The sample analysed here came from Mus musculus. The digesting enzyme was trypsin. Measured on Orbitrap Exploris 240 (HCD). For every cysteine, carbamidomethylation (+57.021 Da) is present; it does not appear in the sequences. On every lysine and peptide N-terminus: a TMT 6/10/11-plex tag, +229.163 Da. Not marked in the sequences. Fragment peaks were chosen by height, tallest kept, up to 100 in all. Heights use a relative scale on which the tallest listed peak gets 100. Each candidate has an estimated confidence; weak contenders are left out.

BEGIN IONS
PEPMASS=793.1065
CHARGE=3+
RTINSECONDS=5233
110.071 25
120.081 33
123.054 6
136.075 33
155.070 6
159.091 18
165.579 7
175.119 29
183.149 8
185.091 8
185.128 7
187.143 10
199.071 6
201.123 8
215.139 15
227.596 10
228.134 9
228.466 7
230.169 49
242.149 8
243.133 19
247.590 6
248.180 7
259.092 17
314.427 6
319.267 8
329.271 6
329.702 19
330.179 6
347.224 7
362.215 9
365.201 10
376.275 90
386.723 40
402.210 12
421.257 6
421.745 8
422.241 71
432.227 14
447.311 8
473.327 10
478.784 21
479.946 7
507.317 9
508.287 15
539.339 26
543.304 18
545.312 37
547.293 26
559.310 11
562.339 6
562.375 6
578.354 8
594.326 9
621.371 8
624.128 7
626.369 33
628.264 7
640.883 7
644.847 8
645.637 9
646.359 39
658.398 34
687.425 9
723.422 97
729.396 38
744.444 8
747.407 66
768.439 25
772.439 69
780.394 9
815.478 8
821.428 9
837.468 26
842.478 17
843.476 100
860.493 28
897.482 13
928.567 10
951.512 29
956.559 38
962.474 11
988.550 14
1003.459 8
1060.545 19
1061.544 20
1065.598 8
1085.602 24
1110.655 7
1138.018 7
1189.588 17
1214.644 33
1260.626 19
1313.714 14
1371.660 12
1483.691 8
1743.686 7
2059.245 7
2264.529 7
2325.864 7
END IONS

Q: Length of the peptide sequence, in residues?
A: 17 amino acid residues.

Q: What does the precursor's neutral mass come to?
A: That works out to 2376.298 Da: (m/z − 1.00728) × 3.

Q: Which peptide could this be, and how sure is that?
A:
1. SDLLNALEEVINNPSYK, 99%

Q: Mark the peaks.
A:
* 843.48 = b6
* 723.42 = y4
* 376.28 = y1
* 772.44 = b5
* 230.17 = cleaved tag
* 956.56 = b7
* 545.31 = b3
* 658.40 = b4
* 1214.64 = b9
* 136.08 = immonium Y
* 626.37 = y3
* 951.51 = y6
* 539.34 = y2
* 837.47 = y5
* 1085.60 = b8
* 1313.71 = b10
* 432.23 = b2
* 928.57 = a7
* 362.22 = y4^2
* 815.48 = a6
* 744.44 = a5
Probably co-isolated: ESTVTLQQAEYEFLSFVR (3+), giving y1 175.12, y3 421.26, y4 508.29, b3 547.29, y5 621.37, b4 646.36, b5 747.41, y6 768.44, b6 860.49, y7 897.48, b7 988.55, y8 1060.55, y9 1189.59, y10 1260.63